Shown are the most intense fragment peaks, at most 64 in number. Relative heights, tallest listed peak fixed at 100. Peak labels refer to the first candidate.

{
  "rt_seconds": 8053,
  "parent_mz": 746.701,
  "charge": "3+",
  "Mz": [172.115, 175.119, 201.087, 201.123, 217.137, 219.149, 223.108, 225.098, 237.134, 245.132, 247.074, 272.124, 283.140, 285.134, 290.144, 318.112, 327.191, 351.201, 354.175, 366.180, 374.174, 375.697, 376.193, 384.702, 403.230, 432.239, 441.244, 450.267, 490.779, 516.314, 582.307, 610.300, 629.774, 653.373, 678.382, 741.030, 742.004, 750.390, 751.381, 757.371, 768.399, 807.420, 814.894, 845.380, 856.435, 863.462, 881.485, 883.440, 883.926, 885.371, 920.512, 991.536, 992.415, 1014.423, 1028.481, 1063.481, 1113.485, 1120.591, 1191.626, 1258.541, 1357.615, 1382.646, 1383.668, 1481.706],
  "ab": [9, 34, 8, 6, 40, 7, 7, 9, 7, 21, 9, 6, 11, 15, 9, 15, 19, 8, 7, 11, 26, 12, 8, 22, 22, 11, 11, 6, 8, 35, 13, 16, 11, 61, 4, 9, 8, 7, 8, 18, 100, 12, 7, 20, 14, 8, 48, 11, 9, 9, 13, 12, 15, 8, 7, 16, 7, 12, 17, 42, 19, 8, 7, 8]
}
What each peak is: y6 768.40, y5 653.37, y7 881.49, b11 1258.54, a2 217.14, y4 516.31, y1 175.12, b3 374.17, y3 403.23, y6(2+) 384.70, b2 245.13, y5(2+) 327.19, b12 1357.62, b6 757.37, b5 610.30, internal HF 285.13, b7 856.44, a5 582.31, y6-18(2+) 375.70, b11(2+) 629.77, internal EVH 366.18, y7(2+) 441.24, y15(2+) 883.44, y7-18(2+) 432.24, y2 290.14, prec-17(3+) 741.03, y7-18 863.46, y13 1481.71, y12 1382.65, y6-17 751.38, y8(2+) 490.78, y6-17(2+) 376.19, y6-18 750.39, y14(2+) 814.89, internal VH 237.13, b9 1028.48, internal VGD 272.12
Proposed sequence: MLEVHFVGDDDVLN(deam)HILDR
Confidence: 0.99
Chemical formula: C98H152N26O32S
Calculated monoisotopic mass: 2237.0787 Da
Matched intensity: 73%
Bond coverage: 15 of 18
From protein: Origin recognition complex subunit 2 (ORC2, Q13416)
Position in protein: 11-29
Protein's organism: Homo sapiens
Observed mass: 2237.081 Da

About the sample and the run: organism=Homo sapiens. Digestion enzyme: trypsin. Precursor fragmentation: HCD.